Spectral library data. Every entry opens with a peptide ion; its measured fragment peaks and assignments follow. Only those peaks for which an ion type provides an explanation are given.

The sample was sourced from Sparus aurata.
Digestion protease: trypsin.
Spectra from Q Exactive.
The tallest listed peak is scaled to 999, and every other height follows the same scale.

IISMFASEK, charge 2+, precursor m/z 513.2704
84.045	42	imm. E-H2O
84.081	87	imm. K-NH3
86.097	999	imm. L/I
102.055	39	imm. E
104.053	46	imm. M
120.080	83	imm. F
129.102	102	y1-H2O
130.086	47	y1-NH3
147.112	83	y1
173.128	39	int. IS-CO
183.112	10	int. IS-H2O
189.086	22	int. SE-CO
191.084	16	int. SM-CO
199.180	310	a2
201.122	32	int. IS
217.081	31	int. SE
219.079	25	int. SM
219.111	12	int. FA
227.174	63	b2
258.144	15	y2-H2O
276.154	15	y2
314.206	11	b3
363.186	55	y3
366.147	31	int. SMF
434.223	39	y4
437.184	13	int. SMFA
581.290	42	y5
712.329	12	y6
799.360	163	y7
912.443	24	y8
ID confidence: near certain

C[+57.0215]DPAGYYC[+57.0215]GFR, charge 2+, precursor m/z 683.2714
120.080	234	imm. F
175.118	256	y1
226.117	192	int. PAG
276.064	569	b2
545.741	346	y9++
702.299	440	y5
922.387	999	y7
993.429	388	y8
1090.468	703	y9
ID confidence: near certain

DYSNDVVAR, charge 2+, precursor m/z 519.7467
88.040	110	a1
136.075	357	imm. Y
175.119	152	y1
251.102	999	a2
279.095	94	b2
345.223	182	y3
444.292	251	y4
559.320	157	y5
673.359	195	y6
760.391	399	y7
ID confidence: near certain